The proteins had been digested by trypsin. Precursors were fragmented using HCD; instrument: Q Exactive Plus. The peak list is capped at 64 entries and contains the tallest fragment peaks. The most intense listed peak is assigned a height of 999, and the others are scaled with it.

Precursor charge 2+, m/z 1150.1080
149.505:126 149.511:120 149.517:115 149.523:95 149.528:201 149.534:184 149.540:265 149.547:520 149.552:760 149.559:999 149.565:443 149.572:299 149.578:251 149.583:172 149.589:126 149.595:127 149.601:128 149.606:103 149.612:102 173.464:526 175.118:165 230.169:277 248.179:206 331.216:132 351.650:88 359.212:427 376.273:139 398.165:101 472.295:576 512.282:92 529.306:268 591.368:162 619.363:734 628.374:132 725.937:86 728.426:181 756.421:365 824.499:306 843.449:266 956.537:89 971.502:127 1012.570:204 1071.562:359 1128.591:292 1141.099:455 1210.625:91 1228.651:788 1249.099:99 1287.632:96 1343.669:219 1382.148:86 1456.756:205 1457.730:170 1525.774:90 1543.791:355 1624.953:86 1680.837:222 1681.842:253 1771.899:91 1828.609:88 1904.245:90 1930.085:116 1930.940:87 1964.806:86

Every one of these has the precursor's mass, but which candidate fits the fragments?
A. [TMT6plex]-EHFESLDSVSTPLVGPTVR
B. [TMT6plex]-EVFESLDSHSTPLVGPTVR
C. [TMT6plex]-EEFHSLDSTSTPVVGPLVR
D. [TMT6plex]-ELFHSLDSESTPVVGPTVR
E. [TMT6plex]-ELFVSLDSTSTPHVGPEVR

Answer: D
How many b and y ions match? 5 for A, 5 for B, 2 for C, 18 for D and 5 for E.

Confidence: 0.99
Fragment annotation:
mz,ion
175.118,y1 +R
529.306,y5
628.374,y6 +V
824.499,y8 +PV
1012.570,y10 +ST
1228.651,y12 +SE
1343.669,y13 +D
1456.756,y14 +L
1543.791,y15 +S
1680.837,y16 +H
359.212,b1 +[TMT6plex]-E
472.295,b2 +L
619.363,b3 +F
756.421,b4 +H
843.449,b5 +S
956.537,b6 +L
1071.562,b7 +D
1287.632,b9 +SE
512.282,y5-NH3
1210.625,y12-H2O
1525.774,y15-H2O
331.216,a1
591.368,a3
728.426,a4
1141.099,precursor-H2O^2+
230.169,whole tag
1681.842,y16 M+1